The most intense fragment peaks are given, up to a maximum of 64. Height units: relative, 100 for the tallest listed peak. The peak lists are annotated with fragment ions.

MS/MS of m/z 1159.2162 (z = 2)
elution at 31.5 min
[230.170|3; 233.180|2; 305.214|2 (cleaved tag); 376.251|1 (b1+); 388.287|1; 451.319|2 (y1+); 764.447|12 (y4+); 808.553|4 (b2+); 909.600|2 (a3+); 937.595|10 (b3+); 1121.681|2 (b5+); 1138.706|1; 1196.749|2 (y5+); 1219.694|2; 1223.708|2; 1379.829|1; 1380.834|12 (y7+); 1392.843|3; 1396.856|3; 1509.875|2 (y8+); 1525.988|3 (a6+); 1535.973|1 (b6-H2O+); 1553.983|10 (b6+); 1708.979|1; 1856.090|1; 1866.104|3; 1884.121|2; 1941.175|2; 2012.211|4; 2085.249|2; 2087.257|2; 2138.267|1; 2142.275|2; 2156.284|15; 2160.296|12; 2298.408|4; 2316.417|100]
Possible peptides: {"[TMTpro]-AK[TMTpro]EPSK[TMTpro]PSEK[TMTpro]": 0.99}
Chemical formula: C79[13C]28H181N17[15N]8O29 | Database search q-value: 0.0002 | Species: Rattus norvegicus | Precursor neutral mass: 2316.418 Da | Residues the ladder does not order: P4-S5, P7-E9

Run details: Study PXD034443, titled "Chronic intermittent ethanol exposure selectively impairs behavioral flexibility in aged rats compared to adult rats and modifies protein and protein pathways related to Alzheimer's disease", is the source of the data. Sample source (organism): Rattus norvegicus. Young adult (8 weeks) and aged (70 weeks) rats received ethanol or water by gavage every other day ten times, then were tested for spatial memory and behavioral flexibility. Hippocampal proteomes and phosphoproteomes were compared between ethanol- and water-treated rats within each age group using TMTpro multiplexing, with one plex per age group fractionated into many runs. Conditions of this sample: material: hippocampus; time: aged (70 weeks old at start); tmt mix: ethanol gavage and water gavage rats; fraction: 11. Digestion of the proteins employed trypsin. For these measurements the instrument was Q Exactive HF.